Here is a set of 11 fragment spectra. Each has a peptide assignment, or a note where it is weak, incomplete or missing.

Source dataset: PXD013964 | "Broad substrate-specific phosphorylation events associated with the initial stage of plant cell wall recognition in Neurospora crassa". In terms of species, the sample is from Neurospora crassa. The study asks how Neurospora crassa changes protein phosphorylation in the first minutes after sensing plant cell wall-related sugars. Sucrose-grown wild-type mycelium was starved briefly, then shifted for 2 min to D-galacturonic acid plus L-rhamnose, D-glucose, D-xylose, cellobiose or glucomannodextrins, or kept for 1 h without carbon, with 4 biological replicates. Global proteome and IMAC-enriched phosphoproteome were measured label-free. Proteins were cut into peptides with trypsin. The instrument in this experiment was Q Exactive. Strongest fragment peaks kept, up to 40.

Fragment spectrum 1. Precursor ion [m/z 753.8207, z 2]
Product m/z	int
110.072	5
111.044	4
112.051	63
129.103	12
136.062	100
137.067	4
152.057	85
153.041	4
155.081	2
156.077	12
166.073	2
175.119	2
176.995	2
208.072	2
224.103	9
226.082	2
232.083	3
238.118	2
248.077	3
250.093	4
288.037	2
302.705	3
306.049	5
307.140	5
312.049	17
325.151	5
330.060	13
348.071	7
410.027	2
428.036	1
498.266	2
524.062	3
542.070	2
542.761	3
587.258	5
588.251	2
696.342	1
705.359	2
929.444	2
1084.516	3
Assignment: S[Phospho]PGTPGTNKPNGYH - fairly confident, 85% or SPGT[Phospho]PGTNKPNGYH - doubtful, 5%
Calculated monoisotopic mass: 1505.6300 Da
Source protein: Alpha-actinin (NCU06429, Q7RYY6)
Explained peaks (first sequence):
imm(H)	110.07
y(1)	156.08
b(3)-H3PO4	224.10
b(4)-H3PO4	325.15
y(10)++	542.76
y(5)	587.26
y(10)	1084.52

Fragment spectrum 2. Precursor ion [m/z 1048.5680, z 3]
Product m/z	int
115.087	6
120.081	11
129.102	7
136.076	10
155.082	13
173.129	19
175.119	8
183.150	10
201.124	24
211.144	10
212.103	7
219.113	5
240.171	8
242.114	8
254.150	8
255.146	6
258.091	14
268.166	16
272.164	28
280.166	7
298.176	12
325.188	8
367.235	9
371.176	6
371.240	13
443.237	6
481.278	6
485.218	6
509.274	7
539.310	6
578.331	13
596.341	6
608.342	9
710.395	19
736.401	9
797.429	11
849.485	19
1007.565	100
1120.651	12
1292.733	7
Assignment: VATPNISALPLS[Phospho]PGSPGIVTAIPLSPAVGNPR - doubtful, 35% or VATPNISALPLSPGS[Phospho]PGIVTAIPLSPAVGNPR - doubtful, 35% or VATPNIS[Phospho]ALPLSPGSPGIVTAIPLSPAVGNPR - doubtful, 15%
Source protein: Uncharacterized protein (NCU07192, Q1K5V2)
Explained peaks (first sequence):
int PG	155.08
int IS-CO	173.13
y(1)	175.12
int LP-CO	183.15
int IS	201.12
int LP	211.14
int PN	212.10
int PGS	242.11
b(3)-H2O	254.15
y(2)-NH3	255.15
int PGI	268.17
b(3)	272.16
int PLS-H2O	280.17
int PLS	298.18
int PNI	325.19
int PGIV	367.24
y(4)	443.24
int PGSPGI	509.27
b(6)-H2O	578.33
b(6)	596.34
y(7)	710.40
b(8)-H2O	736.40
y(8)	797.43
b(9)-H2O	849.49
y(10)	1007.57
y(11)	1120.65
y(13)	1292.73

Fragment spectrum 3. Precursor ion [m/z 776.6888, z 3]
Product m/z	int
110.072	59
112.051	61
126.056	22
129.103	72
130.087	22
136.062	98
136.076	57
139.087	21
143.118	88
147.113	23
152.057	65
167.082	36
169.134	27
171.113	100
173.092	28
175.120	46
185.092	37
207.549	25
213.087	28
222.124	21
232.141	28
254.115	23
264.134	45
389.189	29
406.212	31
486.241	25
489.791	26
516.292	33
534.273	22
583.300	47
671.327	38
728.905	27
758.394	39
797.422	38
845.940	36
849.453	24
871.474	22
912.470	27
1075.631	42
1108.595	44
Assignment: VATTS[Phospho]PPPHAT[Phospho]PVLQHQQMK - leaning, 65% or VATT[Phospho]SPPPHAT[Phospho]PVLQHQQMK - doubtful, 15% or VAT[Phospho]TSPPPHAT[Phospho]PVLQHQQMK - doubtful, 10%
Source protein: Transcription factor (NCU10258, V5IPR6)
Explained peaks (first sequence):
imm(H)	110.07
y(1)-H2O	129.10
y(1)-NH3	130.09
a(2)	143.12
y(1)	147.11
b(2)	171.11
y(3)-NH3	389.19
y(3)	406.21
y(4)	534.27
y(5)	671.33
y(14)-H3PO4++	797.42
y(15)-H3PO4++	845.94
y(7)	912.47
y(9)	1108.60

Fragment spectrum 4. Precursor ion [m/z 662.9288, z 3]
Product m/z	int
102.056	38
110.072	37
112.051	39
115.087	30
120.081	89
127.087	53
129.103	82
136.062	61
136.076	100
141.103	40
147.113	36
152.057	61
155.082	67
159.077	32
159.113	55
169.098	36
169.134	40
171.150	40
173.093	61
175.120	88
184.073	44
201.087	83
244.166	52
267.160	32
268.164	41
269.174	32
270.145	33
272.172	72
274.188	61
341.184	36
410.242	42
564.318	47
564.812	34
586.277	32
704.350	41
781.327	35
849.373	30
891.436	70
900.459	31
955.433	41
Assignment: SGSQGM[Oxidation]S[Phospho]FGPPTSM[Oxidation]FNSR - doubtful, 25% or SGS[Phospho]QGM[Oxidation]SFGPPTSM[Oxidation]FNSR - doubtful, 15% or S[Phospho]GSQGM[Oxidation]SFGPPTSM[Oxidation]FNSR - doubtful, 15% or something unlisted - tentative, 45%
Explained peaks (first sequence):
imm(F)	120.08
y(1)	175.12
y(8)-CH4SO	891.44
y(8)	955.43

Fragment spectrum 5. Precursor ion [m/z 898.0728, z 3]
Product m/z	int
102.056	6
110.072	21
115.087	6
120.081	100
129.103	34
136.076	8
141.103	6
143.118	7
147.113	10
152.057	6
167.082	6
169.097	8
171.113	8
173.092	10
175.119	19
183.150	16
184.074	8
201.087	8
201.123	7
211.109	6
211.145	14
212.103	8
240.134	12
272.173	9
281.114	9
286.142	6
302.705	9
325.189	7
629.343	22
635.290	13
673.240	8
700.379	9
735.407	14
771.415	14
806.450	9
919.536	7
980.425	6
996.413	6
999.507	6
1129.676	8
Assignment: EREHTPDDS[Phospho]DTAEPLIAPNIYTK - tentative, 45% or EREHTPDDSDT[Phospho]AEPLIAPNIYTK - doubtful, 25% or EREHT[Phospho]PDDSDTAEPLIAPNIYTK - doubtful, 20%
Source protein: E3 ubiquitin-protein ligase (ubr1, Q7SGT6)
Explained peaks (first sequence):
a(1)	102.06
imm(H)	110.07
y(1)-H2O	129.10
imm(Y)	136.08
y(1)	147.11
int PNI	325.19
b(5)-H2O	635.29
b(11)-H2O++	673.24
y(6)	735.41
y(7)	806.45
y(8)	919.54
b(8)	980.43
y(10)	1129.68

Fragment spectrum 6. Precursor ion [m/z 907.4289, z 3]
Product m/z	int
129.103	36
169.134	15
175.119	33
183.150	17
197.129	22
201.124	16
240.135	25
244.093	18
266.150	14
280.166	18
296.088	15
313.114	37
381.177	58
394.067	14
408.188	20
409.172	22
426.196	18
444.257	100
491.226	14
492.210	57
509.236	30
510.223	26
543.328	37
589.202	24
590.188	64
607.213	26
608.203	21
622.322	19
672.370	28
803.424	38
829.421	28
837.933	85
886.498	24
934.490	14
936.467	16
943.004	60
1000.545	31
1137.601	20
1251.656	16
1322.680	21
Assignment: QDS[Phospho]LTIPLS[Phospho]PSVANHNTIEVPATR - fairly confident, 85% or QDSLT[Phospho]IPLS[Phospho]PSVANHNTIEVPATR - doubtful, 10%
Calculated monoisotopic mass: 2719.2619 Da
Source protein: HAD-superfamily hydrolase (cut-1, V5IM63)
Explained peaks (first sequence):
int VP-CO	169.13
y(1)	175.12
int VP	197.13
b(2)	244.09
b(3)-H3PO4	313.11
b(3)-NH3	394.07
b(4)-H3PO4	426.20
y(4)	444.26
int IPLS[Phospho]	491.23
y(5)	543.33
b(5)-H2O	607.21
b(5)-NH3	608.20
y(6)	672.37
y(15)++	803.42
y(16)-H3PO4++	837.93
y(8)	886.50
y(18)-H3PO4++	943.00
y(9)	1000.55
y(10)	1137.60
y(11)	1251.66
y(12)	1322.68

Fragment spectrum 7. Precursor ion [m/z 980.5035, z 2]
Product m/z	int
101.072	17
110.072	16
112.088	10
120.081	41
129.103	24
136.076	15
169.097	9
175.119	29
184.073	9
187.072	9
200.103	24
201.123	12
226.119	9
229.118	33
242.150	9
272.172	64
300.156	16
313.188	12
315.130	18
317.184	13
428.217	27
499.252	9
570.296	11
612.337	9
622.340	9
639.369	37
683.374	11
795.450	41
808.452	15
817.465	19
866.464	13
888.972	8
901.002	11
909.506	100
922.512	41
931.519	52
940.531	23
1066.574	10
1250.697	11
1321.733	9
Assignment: LDAQLAALSLGTS[Phospho]PNRPR - fairly confident, 85% or LDAQLAALS[Phospho]LGTSPNRPR - doubtful, 5%
Calculated monoisotopic mass: 1958.9939 Da
Source protein: Uncharacterized protein (NCU03681, Q1K809)
Explained peaks (first sequence):
imm(Q)	101.07
imm(R-NH3)	112.09
y(1)	175.12
int DA	187.07
int AQ	200.10
a(2)	201.12
b(2)	229.12
int QL	242.15
y(2)	272.17
b(3)	300.16
int AQL	313.19
int DAQ	315.13
b(4)	428.22
b(6)	612.34
y(5)-NH3	622.34
y(5)	639.37
b(7)	683.37
y(16)-H3PO4++	817.47
precursor-H3PO4++	931.52
y(10)-H3PO4	1066.57
y(12)-H3PO4	1250.70
y(13)-H3PO4	1321.73

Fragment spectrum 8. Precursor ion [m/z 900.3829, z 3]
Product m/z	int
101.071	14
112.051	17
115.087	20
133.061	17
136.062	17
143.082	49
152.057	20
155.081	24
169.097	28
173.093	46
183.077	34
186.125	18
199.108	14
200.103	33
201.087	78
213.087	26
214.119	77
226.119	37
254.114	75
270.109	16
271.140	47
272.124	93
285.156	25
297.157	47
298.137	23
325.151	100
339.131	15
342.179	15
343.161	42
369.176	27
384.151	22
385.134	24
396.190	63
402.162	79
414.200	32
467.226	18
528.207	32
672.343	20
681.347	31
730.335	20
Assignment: EAAAAAQAGTPTTSHSHQEINGS[Phospho]PDGN - tentative, 50% or EAAAAAQAGT[Phospho]PTTSHSHQEINGSPDGN - doubtful, 15% or EAAAAAQAGTPTTSHS[Phospho]HQEINGSPDGN - doubtful, 10% or EAAAAAQAGTPTTS[Phospho]HSHQEINGSPDGN - doubtful, 5% or something unlisted - doubtful, 20%
Explained peaks (first sequence):
imm(Q)	101.07
int AA-CO	115.09
y(1)	133.06
int AA	143.08
a(2)	173.09
b(2)-H2O	183.08
int TP	199.11
int AQ	200.10
b(2)	201.09
int PD	213.09
int AAA	214.12
b(3)-H2O	254.11
int PDG	270.11
int AAQ	271.14
b(3)	272.12
int ING	285.16
b(4)-H2O	325.15
int AAAQ	342.18
b(4)	343.16
y(4)-H2O	384.15
y(4)-NH3	385.13
b(5)-H2O	396.19
y(4)	402.16
b(5)	414.20
b(6)-H2O	467.23
y(6)-H3PO4	528.21

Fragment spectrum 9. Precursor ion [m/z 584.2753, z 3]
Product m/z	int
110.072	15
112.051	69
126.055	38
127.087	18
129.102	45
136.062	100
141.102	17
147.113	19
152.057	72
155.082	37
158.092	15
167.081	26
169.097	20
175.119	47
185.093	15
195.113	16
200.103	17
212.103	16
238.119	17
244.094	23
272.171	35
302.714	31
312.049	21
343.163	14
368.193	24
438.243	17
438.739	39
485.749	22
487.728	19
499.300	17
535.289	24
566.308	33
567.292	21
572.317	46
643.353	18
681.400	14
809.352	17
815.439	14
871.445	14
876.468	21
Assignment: AGS[Phospho]VAPSASGATAAPVNSR - tentative, 60% or AGSVAPSAS[Phospho]GATAAPVNSR - doubtful, 20% or AGSVAPS[Phospho]ASGATAAPVNSR - doubtful, 10%
Source protein: Nuclear condensin complex subunit 3 (NCU06216, Q7SBA7)
Explained peaks (first sequence):
y(1)-NH3	158.09
y(1)	175.12
b(5)-H3PO4	368.19
y(5)	572.32
y(6)	643.35
y(8)	815.44

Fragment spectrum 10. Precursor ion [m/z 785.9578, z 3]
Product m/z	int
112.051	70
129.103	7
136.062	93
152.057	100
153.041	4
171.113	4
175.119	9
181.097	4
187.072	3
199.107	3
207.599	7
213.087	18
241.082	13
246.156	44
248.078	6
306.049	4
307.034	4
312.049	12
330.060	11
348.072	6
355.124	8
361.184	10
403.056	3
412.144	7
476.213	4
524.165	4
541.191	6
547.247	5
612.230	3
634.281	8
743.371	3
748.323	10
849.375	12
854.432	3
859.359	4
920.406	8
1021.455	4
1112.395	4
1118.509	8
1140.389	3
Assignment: S[Phospho]ENGEANTSTS[Phospho]PTATNSADDAR - tentative, 50% or S[Phospho]ENGEANTS[Phospho]TSPTATNSADDAR - doubtful, 10% or S[Phospho]ENGEANTST[Phospho]SPTATNSADDAR - doubtful, 10% or SENGEANTS[Phospho]TS[Phospho]PTATNSADDAR - doubtful, 10% or something unlisted - doubtful, 20%
Explained peaks (first sequence):
y(1)	175.12
y(3)++	181.10
y(2)	246.16
y(3)	361.18
y(4)	476.21
y(5)	547.25
y(6)	634.28
y(7)	748.32
y(8)	849.38
y(9)	920.41
y(10)	1021.46
y(11)	1118.51
b(11)-H3PO4	1140.39

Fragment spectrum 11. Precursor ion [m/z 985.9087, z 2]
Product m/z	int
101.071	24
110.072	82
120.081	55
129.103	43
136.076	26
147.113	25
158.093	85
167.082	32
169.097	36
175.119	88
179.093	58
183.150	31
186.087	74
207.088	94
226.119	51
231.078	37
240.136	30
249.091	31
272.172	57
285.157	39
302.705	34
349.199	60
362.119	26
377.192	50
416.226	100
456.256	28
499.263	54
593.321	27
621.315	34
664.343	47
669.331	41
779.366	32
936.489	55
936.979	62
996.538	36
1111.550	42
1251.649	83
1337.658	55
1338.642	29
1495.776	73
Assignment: M[Oxidation]TMSS[Phospho]PEGFKDENVFR - leaning, 75% or M[Oxidation]TMS[Phospho]SPEGFKDENVFR - doubtful, 10%
Source protein: glucokinase (NCU00575, Q7SF75)
Explained peaks (first sequence):
imm(F)	120.08
y(1)-NH3	158.09
y(1)	175.12
b(2)-H2O	231.08
b(2)	249.09
b(3)-H2O	362.12
y(5)	664.34
y(11)++	669.33
y(6)	779.37
y(9)	1111.55
y(11)	1337.66